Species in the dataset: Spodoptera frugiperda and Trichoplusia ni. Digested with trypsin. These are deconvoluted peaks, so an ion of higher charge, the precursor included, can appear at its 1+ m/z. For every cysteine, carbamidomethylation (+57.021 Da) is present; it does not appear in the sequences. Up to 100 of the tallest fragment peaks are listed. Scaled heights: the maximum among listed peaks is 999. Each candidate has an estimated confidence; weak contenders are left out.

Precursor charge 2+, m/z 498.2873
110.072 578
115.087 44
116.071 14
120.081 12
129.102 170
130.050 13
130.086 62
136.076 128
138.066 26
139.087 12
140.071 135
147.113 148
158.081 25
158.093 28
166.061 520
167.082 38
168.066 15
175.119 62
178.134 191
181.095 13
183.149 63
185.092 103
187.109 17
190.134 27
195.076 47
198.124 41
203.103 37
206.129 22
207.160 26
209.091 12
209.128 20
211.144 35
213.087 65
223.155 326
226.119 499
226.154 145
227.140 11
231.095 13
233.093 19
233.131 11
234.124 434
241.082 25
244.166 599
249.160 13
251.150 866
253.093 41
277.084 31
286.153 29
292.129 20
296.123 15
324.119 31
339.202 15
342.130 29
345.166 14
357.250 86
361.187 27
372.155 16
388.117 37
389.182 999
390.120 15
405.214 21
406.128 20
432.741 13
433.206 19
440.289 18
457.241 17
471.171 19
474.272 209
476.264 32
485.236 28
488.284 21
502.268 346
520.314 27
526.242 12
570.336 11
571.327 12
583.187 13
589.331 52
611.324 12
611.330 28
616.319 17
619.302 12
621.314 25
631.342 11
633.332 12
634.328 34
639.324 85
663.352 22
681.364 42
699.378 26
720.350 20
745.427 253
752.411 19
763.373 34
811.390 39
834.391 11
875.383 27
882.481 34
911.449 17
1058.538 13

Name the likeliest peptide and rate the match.
LHPQYIPK (confident)

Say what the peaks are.
147.113 y(1) | 244.166 y(2) | 357.250 y(3) | 520.314 y(4) | 745.427 y(6) | 882.481 y(7) | 251.150 b(2) | 476.264 b(4) | 639.324 b(5) | 752.411 b(6) | 129.102 y(1)-H2O | 130.086 y(1)-NH3 | 226.154 y(2)-H2O | 227.140 y(2)-NH3 | 631.342 y(5)-NH3 | 621.314 b(5)-H2O | 223.155 a(2) | 611.330 a(5) | 389.182 PQY internal | 405.214 QYI internal | 502.268 PQYI internal | 526.242 HPQY internal | 110.072 immonium H | 136.076 immonium Y

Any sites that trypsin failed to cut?
No.

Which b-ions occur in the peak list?
b2, b4, b5 and b6.

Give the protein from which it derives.
SFRICE_008620 (SFRICE_008620, A0A2H1VCZ9, Spodoptera frugiperda), residues 83 to 90; number of other genes with the same peptide: 1.